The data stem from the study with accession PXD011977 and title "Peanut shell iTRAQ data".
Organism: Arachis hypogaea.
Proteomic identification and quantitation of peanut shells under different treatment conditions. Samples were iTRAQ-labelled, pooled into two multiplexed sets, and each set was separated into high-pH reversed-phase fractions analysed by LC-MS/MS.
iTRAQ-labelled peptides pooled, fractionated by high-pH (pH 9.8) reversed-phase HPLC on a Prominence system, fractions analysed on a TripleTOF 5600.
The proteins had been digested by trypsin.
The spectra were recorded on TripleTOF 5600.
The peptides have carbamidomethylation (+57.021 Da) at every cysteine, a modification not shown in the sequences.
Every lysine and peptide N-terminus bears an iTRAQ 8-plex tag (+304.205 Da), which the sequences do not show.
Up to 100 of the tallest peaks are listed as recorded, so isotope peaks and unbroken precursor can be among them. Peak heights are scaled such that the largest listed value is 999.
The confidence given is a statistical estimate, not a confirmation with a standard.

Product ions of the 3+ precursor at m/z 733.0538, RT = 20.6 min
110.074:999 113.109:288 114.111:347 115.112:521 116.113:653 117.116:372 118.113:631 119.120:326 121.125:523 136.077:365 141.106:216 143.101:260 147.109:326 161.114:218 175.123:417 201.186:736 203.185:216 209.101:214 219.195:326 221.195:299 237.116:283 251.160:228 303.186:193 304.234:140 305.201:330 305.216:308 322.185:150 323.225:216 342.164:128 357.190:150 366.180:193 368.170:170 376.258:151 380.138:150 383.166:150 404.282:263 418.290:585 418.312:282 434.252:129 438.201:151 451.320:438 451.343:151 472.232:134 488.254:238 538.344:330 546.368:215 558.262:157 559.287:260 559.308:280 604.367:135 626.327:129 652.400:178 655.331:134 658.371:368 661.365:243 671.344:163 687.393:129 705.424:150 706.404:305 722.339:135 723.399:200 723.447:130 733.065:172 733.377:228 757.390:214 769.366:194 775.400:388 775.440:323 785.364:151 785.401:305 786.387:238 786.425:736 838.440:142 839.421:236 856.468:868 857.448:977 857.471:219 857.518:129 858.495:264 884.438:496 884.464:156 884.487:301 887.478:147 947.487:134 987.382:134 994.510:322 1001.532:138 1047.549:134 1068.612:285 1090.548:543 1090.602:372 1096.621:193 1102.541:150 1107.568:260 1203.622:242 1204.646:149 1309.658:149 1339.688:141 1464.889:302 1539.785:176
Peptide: IQDNLSDLHAQVAANQR (99%)
Formula: C85[13C]7H153N30[15N]O31 | Calculated mass: 2196.1554 Da | Error: -7.2 ppm | Share of listed intensity explained: 34% | Neutral mass: 2196.140 Da | Order not fixed by the main ion series: Q2-D3, S6-D7, A14-R17
Matched peaks:
- immonium H, 110.074
- reporter ion, 113.109
- reporter ion, 114.111
- reporter ion, 115.112
- reporter ion, 116.113
- reporter ion, 117.116
- reporter ion, 118.113
- reporter ion, 119.120
- int LHA, 322.185
- b1, 418.290
- y4, 488.254
- y5, 559.287
- y12++, 655.331
- y6, 658.371
- b3, 661.365
- b4, 775.440
- y7, 786.425
- y8, 857.448
- y9, 994.510
- b7, 1090.548
- b8, 1203.622
- y12, 1309.658
- b11, 1539.785